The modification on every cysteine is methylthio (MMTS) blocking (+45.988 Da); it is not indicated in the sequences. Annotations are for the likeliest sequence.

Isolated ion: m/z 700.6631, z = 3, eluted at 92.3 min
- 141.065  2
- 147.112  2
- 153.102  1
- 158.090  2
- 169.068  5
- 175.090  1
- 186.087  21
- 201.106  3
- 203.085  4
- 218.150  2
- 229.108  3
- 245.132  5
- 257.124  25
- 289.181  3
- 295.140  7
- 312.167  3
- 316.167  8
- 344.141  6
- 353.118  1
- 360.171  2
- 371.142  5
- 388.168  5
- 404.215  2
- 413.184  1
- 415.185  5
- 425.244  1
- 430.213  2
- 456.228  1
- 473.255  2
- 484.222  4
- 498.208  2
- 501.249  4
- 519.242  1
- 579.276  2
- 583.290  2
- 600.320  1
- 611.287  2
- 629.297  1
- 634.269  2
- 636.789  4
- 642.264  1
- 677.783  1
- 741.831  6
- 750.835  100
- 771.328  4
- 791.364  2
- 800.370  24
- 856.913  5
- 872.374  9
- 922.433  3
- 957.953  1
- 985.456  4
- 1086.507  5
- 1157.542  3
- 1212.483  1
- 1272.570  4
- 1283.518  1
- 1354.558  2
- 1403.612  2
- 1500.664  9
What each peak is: 147.11 = y1, 158.09 = a2, 175.09 = internal-AM-CO, 186.09 = b2, 203.09 = internal-AM, 218.15 = y2, 245.13 = internal-ML, 257.12 = b3, 316.17 = internal-AML, 360.17 = a4, 371.14 = b4-NH3, 388.17 = b4, 404.22 = y4, 430.21 = internal-NAML, 473.26 = a5, 484.22 = b5-NH3, 501.25 = b5, 519.24 = y5, 579.28 = y11(2+), 583.29 = b6-NH3, 600.32 = b6, 629.30 = internal-PMDATI, 634.27 = y6, 636.79 = y12(2+), 741.83 = y14-H2O(2+), 750.84 = y14(2+), 771.33 = y7, 800.37 = y15(2+), 856.91 = y16(2+), 872.37 = y8, 922.43 = y17(2+), 957.95 = y18(2+), 985.46 = y9, 1086.51 = y10, 1157.54 = y11, 1272.57 = y12, 1403.61 = y13, 1500.66 = y14
Putative peptide: ANAMLVPMDATITHDDDAAK - 99%
Modified residues: none; Bond coverage: 17 of 19; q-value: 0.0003; Source protein: Venom allergen/ancylostoma secreted protein-like 7 isoform 3 (G4XWX6); Species: Heligmosomoides polygyrus; Residues the ladder does not order: A1-N2, D17-A18

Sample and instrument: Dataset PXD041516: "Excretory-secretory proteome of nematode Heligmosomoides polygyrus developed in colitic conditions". This sample is of Heligmosomoides polygyrus bakeri origin. Recorded for this sample: material: excretory-secretory products; time: L4 stage (6 days post infection). Proteins were cut into peptides with trypsin. Measured on LTQ Orbitrap Elite.